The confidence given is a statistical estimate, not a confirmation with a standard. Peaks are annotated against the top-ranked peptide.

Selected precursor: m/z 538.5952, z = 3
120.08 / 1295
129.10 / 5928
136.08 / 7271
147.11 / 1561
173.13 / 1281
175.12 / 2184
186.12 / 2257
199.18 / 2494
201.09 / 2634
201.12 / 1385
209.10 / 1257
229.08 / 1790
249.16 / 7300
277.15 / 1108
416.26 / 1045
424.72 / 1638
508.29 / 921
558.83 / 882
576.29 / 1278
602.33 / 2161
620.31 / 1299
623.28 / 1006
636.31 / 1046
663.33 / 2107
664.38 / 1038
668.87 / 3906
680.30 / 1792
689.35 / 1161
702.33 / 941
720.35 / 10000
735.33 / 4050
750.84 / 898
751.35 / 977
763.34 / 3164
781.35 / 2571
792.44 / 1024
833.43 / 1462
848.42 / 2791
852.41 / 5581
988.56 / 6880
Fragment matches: 175.12: y1, 416.26: y3, 576.29: y4, 663.33: y5, 720.35: y6, 833.43: y7, 209.10: b2, 623.28: b6, 680.30: b7, 781.35: b8, 702.33: y6-H2O, 763.34: b8-H2O
Interpretation: AHGQ[+0.9840]DLGTLGSC[+57.0215]LQR (strong)
Molecular formula: C65H108N22O24S
Theoretical neutral mass: 1612.7628 Da
Protein: Collagen alpha-3(IV) chain (COL4A3, Q01955)
Order taken from the database: A1-H2, G3-L6, L13-Q14

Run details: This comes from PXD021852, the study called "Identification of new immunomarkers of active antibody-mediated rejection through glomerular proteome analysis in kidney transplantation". Organism: Homo sapiens. The sample: material: laser-microdissected glomeruli from FFPE kidney allograft biopsy. Cleaved with trypsin. Analysis was carried out on Orbitrap Fusion Lumos.